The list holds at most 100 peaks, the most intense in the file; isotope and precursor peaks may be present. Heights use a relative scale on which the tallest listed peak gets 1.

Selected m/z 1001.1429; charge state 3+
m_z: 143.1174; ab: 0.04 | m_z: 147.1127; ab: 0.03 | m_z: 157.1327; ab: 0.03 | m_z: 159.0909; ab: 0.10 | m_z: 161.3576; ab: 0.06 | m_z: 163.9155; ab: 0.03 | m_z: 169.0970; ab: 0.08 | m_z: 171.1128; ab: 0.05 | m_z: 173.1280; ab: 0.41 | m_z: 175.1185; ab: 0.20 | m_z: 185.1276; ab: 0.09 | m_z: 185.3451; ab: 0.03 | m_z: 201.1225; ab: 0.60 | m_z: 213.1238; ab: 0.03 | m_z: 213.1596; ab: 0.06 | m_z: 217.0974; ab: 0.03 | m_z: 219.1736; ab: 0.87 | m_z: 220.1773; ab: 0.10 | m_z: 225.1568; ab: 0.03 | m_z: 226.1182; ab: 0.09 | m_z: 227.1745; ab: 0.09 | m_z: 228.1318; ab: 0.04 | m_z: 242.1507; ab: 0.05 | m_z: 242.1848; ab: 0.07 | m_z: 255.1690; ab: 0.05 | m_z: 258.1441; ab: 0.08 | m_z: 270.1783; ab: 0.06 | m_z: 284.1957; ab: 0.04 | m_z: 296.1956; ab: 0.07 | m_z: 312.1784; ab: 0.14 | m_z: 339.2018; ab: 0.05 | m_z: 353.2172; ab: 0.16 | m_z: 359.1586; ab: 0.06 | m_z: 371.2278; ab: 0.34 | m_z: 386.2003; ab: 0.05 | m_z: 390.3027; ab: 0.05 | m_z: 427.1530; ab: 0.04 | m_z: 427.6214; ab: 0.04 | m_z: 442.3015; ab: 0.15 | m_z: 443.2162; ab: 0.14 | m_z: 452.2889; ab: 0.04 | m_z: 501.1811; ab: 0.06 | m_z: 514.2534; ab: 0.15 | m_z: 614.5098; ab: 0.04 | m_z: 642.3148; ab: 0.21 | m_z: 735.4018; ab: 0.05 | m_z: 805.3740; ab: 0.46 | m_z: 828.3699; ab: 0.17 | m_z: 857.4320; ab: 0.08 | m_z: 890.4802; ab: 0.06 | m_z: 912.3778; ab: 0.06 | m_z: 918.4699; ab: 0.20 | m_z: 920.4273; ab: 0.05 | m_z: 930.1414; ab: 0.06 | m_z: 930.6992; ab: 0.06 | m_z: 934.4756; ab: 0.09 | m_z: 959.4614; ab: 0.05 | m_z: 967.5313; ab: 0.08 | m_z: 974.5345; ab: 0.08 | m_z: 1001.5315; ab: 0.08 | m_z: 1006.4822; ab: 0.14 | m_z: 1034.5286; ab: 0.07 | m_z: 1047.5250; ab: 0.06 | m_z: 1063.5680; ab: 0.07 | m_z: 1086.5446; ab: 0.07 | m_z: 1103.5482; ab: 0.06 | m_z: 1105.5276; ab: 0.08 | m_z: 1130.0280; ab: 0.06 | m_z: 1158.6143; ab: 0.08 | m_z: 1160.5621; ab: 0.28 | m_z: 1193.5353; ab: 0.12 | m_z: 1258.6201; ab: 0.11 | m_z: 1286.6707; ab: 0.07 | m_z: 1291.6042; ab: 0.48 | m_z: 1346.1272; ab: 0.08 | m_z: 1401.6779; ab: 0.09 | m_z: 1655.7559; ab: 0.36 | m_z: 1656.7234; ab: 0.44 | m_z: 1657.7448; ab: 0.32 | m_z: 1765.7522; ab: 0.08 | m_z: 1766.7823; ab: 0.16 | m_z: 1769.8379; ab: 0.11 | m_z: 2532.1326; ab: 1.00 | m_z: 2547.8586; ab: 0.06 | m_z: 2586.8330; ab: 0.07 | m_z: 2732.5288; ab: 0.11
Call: SLLGVFEEDATAISNYMNQLYQAMHR
Confidence: very strong
Cleavages seen: 15 of 25; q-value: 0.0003; From protein: DCC-interacting protein 13-alpha (APPL1, Q9UKG1); Position in protein: 21-46; Neutral mass: 3000.407 Da; Order taken from the database: S1-L2, L3-G4, F6-D9, A10-T11, A12-I13, S14-Y16, N18-Q19
Interpreted peaks: int(LG-CO) = 143.1174; int(AI-CO) = 157.1327; int(LG) = 171.1128; a2 = 173.1280; y1 = 175.1185; int(AI) = 185.1276; b2 = 201.1225; int(LL) = 227.1745; int(QL) = 242.1507; int(LGV) = 270.1783; int(LLG) = 284.1957; b3-H2O = 296.1956; y2 = 312.1784; b4-H2O = 353.2172; int(DATA) = 359.1586; b4 = 371.2278; int(AISN) = 386.2003; y3 = 443.2162; b5-H2O = 452.2889; y4 = 514.2534; y5 = 642.3148; y6 = 805.3740; y13^2+ = 828.3699; b8-H2O = 857.4320; y7 = 918.4699; y15^2+ = 920.4273; y17^2+ = 1006.4822; y9 = 1160.5621; y10 = 1291.6042; y13 = 1655.7559; y21 = 2532.1326

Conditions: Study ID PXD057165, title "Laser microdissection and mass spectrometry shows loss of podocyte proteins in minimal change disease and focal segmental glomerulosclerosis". Sampled organism(s): Homo sapiens. Conditions of this sample: material: kidney glomeruli (laser-microdissected, FFPE biopsy); clinical group: membranous nephropathy. Enzyme: trypsin. Which instrument? Q Exactive.